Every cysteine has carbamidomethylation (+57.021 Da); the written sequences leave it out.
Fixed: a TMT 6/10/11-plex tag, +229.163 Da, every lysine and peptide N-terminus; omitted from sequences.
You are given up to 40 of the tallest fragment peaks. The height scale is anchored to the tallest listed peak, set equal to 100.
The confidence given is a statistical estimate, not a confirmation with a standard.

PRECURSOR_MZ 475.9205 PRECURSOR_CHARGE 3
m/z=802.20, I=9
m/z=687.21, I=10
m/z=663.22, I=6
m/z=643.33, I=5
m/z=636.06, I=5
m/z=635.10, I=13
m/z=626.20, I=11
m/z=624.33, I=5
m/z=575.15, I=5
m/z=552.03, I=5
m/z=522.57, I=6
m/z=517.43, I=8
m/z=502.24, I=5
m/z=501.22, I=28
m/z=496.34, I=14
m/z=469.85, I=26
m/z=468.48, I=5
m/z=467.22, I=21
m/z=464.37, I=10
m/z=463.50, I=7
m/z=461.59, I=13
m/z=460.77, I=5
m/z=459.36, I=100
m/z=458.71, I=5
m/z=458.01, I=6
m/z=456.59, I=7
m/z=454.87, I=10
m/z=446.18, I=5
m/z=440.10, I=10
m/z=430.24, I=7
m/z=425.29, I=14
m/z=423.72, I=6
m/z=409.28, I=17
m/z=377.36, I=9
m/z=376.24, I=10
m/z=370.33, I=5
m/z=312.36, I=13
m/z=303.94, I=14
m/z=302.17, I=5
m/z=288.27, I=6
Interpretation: EAAWDQALHR 0.99
Error: +2.3 ppm; Bond coverage: 8 of 9; Source protein: von Willebrand factor A domain-containing protein 5B2 (VWA5B2, Q8N398); Location: 879-888; Species: Homo sapiens; Order not fixed by the main ion series: E1-A2
Fragment assignments: 312.36 y2+; 425.29 y3+; 496.34 y4+; 624.33 y5+; 370.33 y6++; 463.50 y7++; 430.24 b2+; 687.21 b4+; 802.20 b5+; 626.20 b9++; 501.22 b3+ or b7++

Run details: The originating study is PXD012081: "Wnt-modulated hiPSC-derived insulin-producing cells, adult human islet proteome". Source organism: Homo sapiens. Experimental condition: run type: fraction series; material: hiPSC-derived pancreatic endocrine cells and adult pancreatic islets (mixed in TMT pool); extract: basic pH reversed-phase peptide fraction. The digestion used trypsin. Instrument: Orbitrap Fusion, CID. Fragment tolerance: 0.5 m/z.